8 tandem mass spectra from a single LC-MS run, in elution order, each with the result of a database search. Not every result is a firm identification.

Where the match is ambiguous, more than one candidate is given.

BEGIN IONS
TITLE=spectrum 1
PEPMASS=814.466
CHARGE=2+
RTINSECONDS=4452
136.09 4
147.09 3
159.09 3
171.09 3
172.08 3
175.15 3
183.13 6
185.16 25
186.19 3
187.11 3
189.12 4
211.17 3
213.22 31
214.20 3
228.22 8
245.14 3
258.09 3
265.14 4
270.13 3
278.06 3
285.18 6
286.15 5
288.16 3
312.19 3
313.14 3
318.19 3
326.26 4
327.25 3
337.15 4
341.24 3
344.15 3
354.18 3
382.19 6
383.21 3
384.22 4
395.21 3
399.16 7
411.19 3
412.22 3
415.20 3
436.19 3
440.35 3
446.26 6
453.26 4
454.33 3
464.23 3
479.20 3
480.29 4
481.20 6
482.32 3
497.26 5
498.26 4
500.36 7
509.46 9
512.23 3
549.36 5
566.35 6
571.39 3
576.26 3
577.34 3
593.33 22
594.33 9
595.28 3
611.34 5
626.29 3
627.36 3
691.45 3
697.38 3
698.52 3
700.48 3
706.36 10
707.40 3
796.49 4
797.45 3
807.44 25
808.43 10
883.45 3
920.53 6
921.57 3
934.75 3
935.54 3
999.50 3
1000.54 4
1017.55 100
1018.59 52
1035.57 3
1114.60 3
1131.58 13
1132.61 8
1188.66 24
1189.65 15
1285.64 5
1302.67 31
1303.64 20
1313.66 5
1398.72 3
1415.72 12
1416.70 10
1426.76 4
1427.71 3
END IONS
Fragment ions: 171.09 = y1-H2O+; 172.08 = y1-NH3+; 185.16 = a2+; 189.12 = y1+; 213.22 = b2+; 318.19 = y2+; 326.26 = b3+; 412.22 = a4+; 440.35 = b4+; 446.26 = y3+; 479.20 = b5-H2O+; 480.29 = b5-NH3+; 497.26 = b5+; 509.46 = y8++; 566.35 = y9++; 576.26 = y4-NH3+; 593.33 = y4+ or b6-H2O+; 611.34 = b6+; 691.45 = b7-NH3+; 706.36 = y5+; 707.40 = y5+ iso1; 807.44 = y6+; 808.43 = y6+ iso1; 920.53 = y7+; 921.57 = y7+ iso1; 999.50 = y8-H2O+; 1000.54 = y8-NH3+; 1017.55 = y8+; 1018.59 = y8+ iso1; 1035.57 = b10+; 1114.60 = y9-NH3+; 1131.58 = y9+; 1132.61 = y9+ iso1; 1188.66 = y10+; 1189.65 = y10+ iso1; 1285.64 = y11-NH3+; 1302.67 = y11+; 1303.64 = y11+ iso1; 1398.72 = y12-NH3+; 1415.72 = y12+; 1416.70 = y12+ iso1
Candidate peptides:
* LVINGNPITIFQER(+14.02) - 65%
* LVINGNPITIFQE(+14.02)R - 25%
The site of the modification is ambiguous.
Source protein: Glyceraldehyde-3-phosphate dehydrogenase (GAPDH, P04406); Location: 67-80; Measured neutral mass: 1626.917 Da

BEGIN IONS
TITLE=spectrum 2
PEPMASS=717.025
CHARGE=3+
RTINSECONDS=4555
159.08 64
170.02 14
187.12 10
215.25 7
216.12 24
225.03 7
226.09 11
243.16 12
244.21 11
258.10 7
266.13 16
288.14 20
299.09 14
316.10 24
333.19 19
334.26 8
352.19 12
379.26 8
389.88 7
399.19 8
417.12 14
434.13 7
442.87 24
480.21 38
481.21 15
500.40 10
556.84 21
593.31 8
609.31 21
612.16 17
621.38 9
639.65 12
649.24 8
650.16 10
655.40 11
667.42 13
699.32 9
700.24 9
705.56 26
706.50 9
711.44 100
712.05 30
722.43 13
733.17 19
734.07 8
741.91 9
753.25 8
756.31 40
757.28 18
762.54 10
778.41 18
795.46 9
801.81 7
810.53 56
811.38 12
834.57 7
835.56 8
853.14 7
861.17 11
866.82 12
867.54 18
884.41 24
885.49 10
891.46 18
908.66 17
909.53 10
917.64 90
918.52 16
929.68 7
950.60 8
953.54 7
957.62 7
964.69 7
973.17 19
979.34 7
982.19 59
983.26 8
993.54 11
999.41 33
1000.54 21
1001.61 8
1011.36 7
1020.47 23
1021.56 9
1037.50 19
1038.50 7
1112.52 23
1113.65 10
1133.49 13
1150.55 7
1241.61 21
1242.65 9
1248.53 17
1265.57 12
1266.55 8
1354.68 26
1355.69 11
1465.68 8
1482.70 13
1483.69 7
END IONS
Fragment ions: 159.08 = imm(W); 258.10 = y2-H2O+; 288.14 = a2+; 316.10 = b2+; 333.19 = y3+; 417.12 = b3+; 442.87 = y7++; 480.21 = y4+; 481.21 = y4+ iso1; 500.40 = y8++; 556.84 = y9++; 609.31 = y5+; 621.38 = y10++; 649.24 = b5-H2O+; 667.42 = b5+; 741.91 = y12++; 756.31 = y6+; 757.28 = y6+ iso1; 795.46 = b6+; 810.53 = y13++; 835.56 = b13++; 866.82 = y14++; 884.41 = y7+; 885.49 = y7+ iso1; 917.64 = y15++; 982.19 = y16++; 999.41 = y8+; 1000.54 = y8+ iso1; 1037.50 = b8+; 1038.50 = b8+ iso1; 1112.52 = y9+; 1113.65 = y9+ iso1; 1150.55 = b9+; 1241.61 = y10+; 1242.65 = y10+ iso1; 1265.57 = b10+; 1266.55 = b10+ iso1; 1354.68 = y11+; 1355.69 = y11+ iso1; 1465.68 = y12-NH3+; 1482.70 = y12+; 1483.69 = y12+ iso1
Candidate peptides:
* WETLHQLEIDKFEFGEK - 99%
Theoretical neutral mass: 2148.0528 Da; Backbone bonds with an ion: 14 of 16; Source protein: Troponin T, fast skeletal muscle (TNNT3, P45378); Location: 215-231; Measured neutral mass: 2148.053 Da; Termini: one end was not made by the enzyme

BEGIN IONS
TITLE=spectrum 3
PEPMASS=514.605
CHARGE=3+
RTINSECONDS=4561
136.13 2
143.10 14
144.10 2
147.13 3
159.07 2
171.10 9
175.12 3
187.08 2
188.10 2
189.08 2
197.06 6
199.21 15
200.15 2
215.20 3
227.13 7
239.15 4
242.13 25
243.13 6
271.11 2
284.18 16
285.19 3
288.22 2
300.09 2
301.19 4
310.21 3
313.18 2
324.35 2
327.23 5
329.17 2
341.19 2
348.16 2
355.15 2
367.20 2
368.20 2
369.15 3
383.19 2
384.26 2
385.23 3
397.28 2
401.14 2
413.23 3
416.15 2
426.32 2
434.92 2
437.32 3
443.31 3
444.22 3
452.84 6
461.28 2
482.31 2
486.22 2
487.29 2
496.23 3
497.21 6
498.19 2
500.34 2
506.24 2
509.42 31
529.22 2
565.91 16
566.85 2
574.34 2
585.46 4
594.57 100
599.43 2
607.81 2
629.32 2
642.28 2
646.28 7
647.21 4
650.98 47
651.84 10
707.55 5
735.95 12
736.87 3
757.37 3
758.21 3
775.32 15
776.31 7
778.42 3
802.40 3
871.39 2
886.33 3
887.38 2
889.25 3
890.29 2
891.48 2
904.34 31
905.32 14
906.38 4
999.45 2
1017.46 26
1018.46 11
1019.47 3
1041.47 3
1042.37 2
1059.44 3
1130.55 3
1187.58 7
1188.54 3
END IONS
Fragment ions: none made
Candidate peptides: unassigned
Measured neutral mass: 1540.793 Da

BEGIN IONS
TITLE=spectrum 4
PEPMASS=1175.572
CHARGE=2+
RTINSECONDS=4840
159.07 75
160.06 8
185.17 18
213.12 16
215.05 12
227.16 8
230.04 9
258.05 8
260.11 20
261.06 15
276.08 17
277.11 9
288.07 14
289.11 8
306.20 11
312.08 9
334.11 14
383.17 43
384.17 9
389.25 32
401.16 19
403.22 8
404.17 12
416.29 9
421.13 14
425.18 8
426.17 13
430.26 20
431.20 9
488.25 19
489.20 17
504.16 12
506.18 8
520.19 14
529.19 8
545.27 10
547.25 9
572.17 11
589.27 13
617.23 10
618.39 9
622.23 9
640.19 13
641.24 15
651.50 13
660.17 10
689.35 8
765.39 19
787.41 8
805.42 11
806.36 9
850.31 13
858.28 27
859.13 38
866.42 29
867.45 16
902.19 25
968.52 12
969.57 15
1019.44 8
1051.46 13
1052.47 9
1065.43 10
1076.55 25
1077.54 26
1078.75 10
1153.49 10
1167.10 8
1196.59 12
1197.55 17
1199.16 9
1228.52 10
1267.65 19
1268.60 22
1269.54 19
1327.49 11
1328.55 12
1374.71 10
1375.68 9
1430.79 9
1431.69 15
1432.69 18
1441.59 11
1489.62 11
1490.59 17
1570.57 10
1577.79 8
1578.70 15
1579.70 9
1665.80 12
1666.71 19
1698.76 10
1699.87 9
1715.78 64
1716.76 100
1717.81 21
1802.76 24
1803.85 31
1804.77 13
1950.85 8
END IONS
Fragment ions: 159.07 = imm(W); 215.05 = b2+; 258.05 = y2-H2O+; 276.08 = y2+; 383.17 = b3-H2O+; 384.17 = b3-H2O+ iso1; 389.25 = y3+; 401.16 = b3+; 488.25 = y4+; 520.19 = a4+; 617.23 = b5-H2O+; 765.39 = y6+; 866.42 = y7+; 867.45 = y7+ iso1; 1076.55 = y9+; 1374.71 = y13+; 1375.68 = y13+ iso1; 1489.62 = y14+; 1698.76 = y16-NH3+; 1699.87 = y16-NH3+ iso1; 1715.78 = y16+; 1802.76 = y17+; 1803.85 = y17+ iso1
Candidate peptides:
* LTWFSPEDD(-18.01)GGSPITNYVIEK - 40%
* LTWFSPED(-18.01)DGGSPITNYVIEK - 30%
* LTWFSPEDDGGS(-18.01)PITNYVIEK - 10%
The site of the modification is ambiguous.
Source protein: Titin (TTN, Q8WZ42); Location: 17562-17582; Measured neutral mass: 2349.129 Da

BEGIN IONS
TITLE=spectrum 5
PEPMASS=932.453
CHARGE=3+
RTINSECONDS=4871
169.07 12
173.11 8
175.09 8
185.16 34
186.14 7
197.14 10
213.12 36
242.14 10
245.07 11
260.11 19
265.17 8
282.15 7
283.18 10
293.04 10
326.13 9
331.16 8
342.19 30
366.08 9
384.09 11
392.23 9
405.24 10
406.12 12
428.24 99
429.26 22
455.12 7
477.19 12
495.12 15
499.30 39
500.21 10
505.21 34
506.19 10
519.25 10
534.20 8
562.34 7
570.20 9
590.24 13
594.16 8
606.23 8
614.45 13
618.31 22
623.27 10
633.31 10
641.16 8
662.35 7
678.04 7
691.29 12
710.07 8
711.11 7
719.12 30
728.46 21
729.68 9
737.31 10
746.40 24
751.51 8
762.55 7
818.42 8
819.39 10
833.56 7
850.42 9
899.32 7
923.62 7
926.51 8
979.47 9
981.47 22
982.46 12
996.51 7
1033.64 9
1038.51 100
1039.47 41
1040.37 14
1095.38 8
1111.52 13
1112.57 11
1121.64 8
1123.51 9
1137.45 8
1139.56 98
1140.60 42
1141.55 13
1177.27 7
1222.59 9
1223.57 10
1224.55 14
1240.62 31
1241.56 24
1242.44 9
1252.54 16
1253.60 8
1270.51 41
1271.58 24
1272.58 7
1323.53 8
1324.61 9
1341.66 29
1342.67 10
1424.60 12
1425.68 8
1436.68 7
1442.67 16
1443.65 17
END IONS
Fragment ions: none made
Candidate peptides: no confident match
Measured neutral mass: 2794.337 Da

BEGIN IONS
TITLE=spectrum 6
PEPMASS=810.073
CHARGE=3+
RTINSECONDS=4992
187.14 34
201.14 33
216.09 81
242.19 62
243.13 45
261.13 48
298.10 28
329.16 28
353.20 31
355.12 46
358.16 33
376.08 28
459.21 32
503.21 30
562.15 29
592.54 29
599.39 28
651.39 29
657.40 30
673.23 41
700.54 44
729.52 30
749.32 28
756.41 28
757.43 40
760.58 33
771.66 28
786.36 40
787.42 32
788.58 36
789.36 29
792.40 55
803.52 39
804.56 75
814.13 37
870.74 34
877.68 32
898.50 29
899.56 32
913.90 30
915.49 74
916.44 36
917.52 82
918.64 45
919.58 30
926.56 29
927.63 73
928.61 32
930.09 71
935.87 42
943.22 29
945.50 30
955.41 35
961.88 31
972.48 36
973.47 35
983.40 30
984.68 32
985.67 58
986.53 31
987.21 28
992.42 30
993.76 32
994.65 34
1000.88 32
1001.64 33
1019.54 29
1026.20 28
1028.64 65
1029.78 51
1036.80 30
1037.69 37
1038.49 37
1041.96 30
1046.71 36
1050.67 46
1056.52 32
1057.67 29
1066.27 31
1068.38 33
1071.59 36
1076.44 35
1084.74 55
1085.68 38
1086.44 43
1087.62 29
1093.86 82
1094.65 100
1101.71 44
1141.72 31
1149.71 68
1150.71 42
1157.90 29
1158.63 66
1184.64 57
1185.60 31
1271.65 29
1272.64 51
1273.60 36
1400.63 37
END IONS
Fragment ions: 242.19 = b2+; 503.21 = y4+; 599.39 = y5-NH3+ or y10-H2O++; 729.52 = y6+; 757.43 = y13++; 915.49 = b8+; 916.44 = b8+ iso1; 955.41 = y8+; 1028.64 = b9+; 1086.44 = y9+; 1087.62 = y9+ iso1; 1272.64 = y11+; 1273.60 = y11+ iso1; 1400.63 = y12+
Candidate peptides:
* KLETDISQIQGEMED(-18.01)IIQEAR - 45%
* KLETDISQIQGEME(-18.01)DIIQEAR - 25%
* KLETDISQIQGE(-18.01)MEDIIQEAR - 20%
The site of the modification is ambiguous.
Source protein: Myosin-1 (MYH1, P12882); Location: 1733-1753; Measured neutral mass: 2427.197 Da

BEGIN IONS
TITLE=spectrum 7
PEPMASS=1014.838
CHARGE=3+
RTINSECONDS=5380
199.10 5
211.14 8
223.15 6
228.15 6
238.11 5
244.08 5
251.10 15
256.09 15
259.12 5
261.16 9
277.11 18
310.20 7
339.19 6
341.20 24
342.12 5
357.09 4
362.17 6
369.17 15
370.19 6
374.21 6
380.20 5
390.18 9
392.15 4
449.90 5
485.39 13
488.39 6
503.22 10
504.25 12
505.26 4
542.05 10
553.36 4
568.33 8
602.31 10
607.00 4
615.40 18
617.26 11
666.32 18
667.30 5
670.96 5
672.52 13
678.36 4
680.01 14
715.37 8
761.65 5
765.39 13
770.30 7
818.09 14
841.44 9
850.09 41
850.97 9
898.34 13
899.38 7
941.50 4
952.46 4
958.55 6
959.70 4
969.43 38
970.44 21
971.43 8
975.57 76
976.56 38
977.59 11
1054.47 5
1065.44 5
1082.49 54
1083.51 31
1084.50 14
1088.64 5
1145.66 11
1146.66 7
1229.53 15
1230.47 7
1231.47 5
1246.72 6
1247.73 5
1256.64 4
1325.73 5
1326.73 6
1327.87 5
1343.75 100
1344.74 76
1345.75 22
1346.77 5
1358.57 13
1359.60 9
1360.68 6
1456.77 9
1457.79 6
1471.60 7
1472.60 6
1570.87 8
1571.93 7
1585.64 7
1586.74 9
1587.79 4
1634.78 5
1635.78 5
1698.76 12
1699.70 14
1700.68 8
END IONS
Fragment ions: 223.15 = a2+; 244.08 = y2-NH3+; 251.10 = b2+; 261.16 = y2+; 362.17 = b3-H2O+; 374.21 = y3+; 380.20 = b3+; 485.39 = b9++; 488.39 = y8++; 503.22 = y4+; 542.05 = b10++; 568.33 = b5+; 615.40 = b11++; 666.32 = y5+; 667.30 = y5+ iso1; 672.52 = y12++; 680.01 = b12++; 765.39 = y6+; 770.30 = b7+; 850.09 = b15++; 898.34 = b8+; 899.38 = b8+ iso1; 952.46 = b9-NH3+; 958.55 = y8-NH3+; 959.70 = y8-NH3+ iso1; 969.43 = b9+; 970.44 = b9+ iso1; 975.57 = y8+; 976.56 = y8+ iso1; 1054.47 = a10+; 1065.44 = b10-NH3+; 1082.49 = b10+ or b20++; 1088.64 = y9+; 1145.66 = y10+; 1146.66 = y10+ iso1; 1229.53 = b11+; 1230.47 = b11+ iso1; 1246.72 = y11+; 1247.73 = y11+ iso1; 1326.73 = y12-NH3+; 1327.87 = y12-NH3+ iso1; 1343.75 = y12+; 1344.74 = y12+ iso1; 1358.57 = b12+; 1359.60 = b12+ iso1; 1456.77 = y13+; 1457.79 = y13+ iso1; 1471.60 = b13+; 1472.60 = b13+ iso1; 1570.87 = y14+; 1571.93 = y14+ iso1; 1585.64 = b14+; 1698.76 = b15+; 1699.70 = b15+ iso1
Candidate peptides:
* HLEGMSDQAIM(+15.99)ELNLPTGIPIVYELNK picked at isotope +1 - 50%
* HLEGMSDQAIM(+15.99)ELN(+0.98)LPTGIPIVYELNK - 30%
Source protein: Phosphoglycerate mutase 2 (PGAM2, P15259); Location: 196-222; Measured neutral mass: 3041.492 Da (M+1 peak)

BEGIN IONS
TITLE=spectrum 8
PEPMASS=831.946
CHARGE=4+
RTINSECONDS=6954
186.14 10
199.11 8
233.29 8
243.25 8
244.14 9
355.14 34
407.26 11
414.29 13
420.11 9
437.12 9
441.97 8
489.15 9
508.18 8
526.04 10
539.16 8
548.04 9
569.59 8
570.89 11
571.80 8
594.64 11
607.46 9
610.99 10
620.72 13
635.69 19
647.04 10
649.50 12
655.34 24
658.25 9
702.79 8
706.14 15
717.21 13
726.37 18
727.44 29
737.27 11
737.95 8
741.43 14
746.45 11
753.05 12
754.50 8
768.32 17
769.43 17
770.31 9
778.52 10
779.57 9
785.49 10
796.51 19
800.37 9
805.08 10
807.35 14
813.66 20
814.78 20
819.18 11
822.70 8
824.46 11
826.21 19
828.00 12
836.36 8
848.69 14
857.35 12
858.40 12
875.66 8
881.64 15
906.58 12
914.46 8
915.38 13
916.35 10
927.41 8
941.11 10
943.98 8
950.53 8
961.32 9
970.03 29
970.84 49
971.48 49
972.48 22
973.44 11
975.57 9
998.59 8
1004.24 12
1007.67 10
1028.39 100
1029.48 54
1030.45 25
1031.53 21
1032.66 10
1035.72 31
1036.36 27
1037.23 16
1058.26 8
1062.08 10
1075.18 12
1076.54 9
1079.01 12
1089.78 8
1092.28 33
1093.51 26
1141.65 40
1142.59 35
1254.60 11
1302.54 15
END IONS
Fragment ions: 407.26 = y3+; 414.29 = b4+; 508.18 = y4+; 655.34 = y5+ or b6+; 726.37 = y6+; 814.78 = y15++; 848.69 = b15++; 857.35 = y7+; 914.46 = y8+; 970.03 = b17++; 970.84 = y26+++; 971.48 = y9+; 972.48 = y9+ iso1; 1028.39 = y10+; 1029.48 = y10+ iso1; 1035.72 = b18++; 1092.28 = b19++; 1141.65 = y11+; 1142.59 = y11+ iso1; 1254.60 = y12+
Candidate peptides:
* VADKIQLINNMLDKVNEMIIGGGMAFTFLK picked at isotope +1 - 90%
Theoretical neutral mass: 3322.7491 Da; Backbone bonds with an ion: 12 of 29; Source protein: Phosphoglycerate kinase 1 (PGK1, P00558); Location: 217-246; Measured neutral mass: 3323.755 Da (M+1 peak)

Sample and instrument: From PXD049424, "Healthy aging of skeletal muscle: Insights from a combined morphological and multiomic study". The biological source of the sample is Homo sapiens. Conditions of this sample: material: skeletal muscle biopsy; clinical group: healthy (no neuromuscular disorder); extract: whole tissue protein lysate, tryptic digest. Enzyme: trypsin. How were the spectra acquired? On Orbitrap Fusion Lumos, using HCD. Fragment m/z values are accurate only to about 0.5.